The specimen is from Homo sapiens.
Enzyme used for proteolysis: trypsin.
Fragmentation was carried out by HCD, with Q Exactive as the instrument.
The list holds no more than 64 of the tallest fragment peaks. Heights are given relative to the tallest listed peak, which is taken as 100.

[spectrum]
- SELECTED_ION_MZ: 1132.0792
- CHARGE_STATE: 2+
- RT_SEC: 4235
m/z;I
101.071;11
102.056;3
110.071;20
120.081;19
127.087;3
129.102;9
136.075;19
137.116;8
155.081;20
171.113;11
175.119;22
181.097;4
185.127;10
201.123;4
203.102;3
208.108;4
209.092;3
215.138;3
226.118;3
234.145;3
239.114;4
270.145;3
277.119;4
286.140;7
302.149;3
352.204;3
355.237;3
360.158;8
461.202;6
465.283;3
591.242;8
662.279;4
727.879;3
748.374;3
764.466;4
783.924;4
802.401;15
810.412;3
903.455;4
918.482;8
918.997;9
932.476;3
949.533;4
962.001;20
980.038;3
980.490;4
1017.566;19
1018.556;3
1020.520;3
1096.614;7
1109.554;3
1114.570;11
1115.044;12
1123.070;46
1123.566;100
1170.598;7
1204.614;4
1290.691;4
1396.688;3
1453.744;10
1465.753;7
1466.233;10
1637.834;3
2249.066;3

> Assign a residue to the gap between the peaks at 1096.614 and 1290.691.
The residue mass of histidine (H) with carbamidomethylation is 194.080, which matches the gap of 194.077.

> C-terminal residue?
R = arginine.

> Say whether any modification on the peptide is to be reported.
Yes, it has carbamidomethylation on H10.

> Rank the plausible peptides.
QPDSPTALYH[+57.0215]FNASLYLLR
How sure: 0.90

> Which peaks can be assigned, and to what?
101.07 [a1]; 110.07 [Imm-H]; 120.08 [Imm-F]; 136.08 [Imm-Y]; 175.12 [y1]; 185.13 [AL internal]; 201.12 [SL internal]; 208.11 [b2-H2O]; 209.09 [b2-NH3]; 226.12 [b2]; 270.15 [PTA internal]; 286.14 [SPT internal]; 764.47 [y6]; 783.92 [y12 2+]; 962.00 [y16 2+]; 1096.61 [y9]; 1123.07 [precursor-H2O 2+]; 1123.57 [precursor-NH3 2+]; 1290.69 [y10]; 1453.74 [y11]

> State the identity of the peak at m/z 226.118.
m/z 226.118: b2, the first 2 residues (QP), charge 1+.

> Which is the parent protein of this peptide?
Myb-binding protein 1A (MYBBP1A, Q9BQG0), residues 914 to 932.

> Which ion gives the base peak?
m/z 1123.566, ion precursor-NH3 2+, the whole peptide after loss of ammonia.